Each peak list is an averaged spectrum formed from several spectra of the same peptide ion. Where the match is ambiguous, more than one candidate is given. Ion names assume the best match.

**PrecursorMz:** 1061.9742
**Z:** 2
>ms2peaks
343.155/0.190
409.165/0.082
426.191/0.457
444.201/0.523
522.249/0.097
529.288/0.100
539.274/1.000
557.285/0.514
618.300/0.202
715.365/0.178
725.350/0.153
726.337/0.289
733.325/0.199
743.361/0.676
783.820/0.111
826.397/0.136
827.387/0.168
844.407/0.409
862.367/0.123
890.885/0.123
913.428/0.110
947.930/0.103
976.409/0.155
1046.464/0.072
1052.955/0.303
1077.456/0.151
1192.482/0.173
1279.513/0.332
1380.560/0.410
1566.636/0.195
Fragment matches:
618.300  y(6)+
733.325  y(7)+ +D
862.367  y(8)+ +E
976.409  y(9)+ +N
1077.456  y(10)+ +T
1192.482  y(11)+ +D
1279.513  y(12)+ +S
1380.560  y(13)+ +T
1566.636  y(14)+ +W
783.820  y(14)++
890.885  y(16)++ +TL
343.155  b(3)+ +DNL
444.201  b(4)+ +T
557.285  b(5)+ +L
743.361  b(6)+ +W
844.407  b(7)+ +T
1046.464  b(9)+ +SD
426.191  b(4)-H2O+
539.274  b(5)-H2O+
725.350  b(6)-H2O+
726.337  b(6)-NH3+
826.397  b(7)-H2O+
827.387  b(7)-NH3+
913.428  b(8)-H2O+
529.288  a(5)+
715.365  a(6)+
1052.955  p-H2O++
Matches:
- DNLTLWTSDTNEDGGDEIK [0.99]
Calculated mass: 2121.9338 Da
Explained intensity: 96%
Bond coverage: 11 of 18
Protein match: 14-3-3-like protein (P29306)
Location: 43-61
Organism: Zea mays
Order not shown by the fragments: D1-L3, G14-K19

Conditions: The sample was prepared from Zea mays. Fragmentation was done with CID.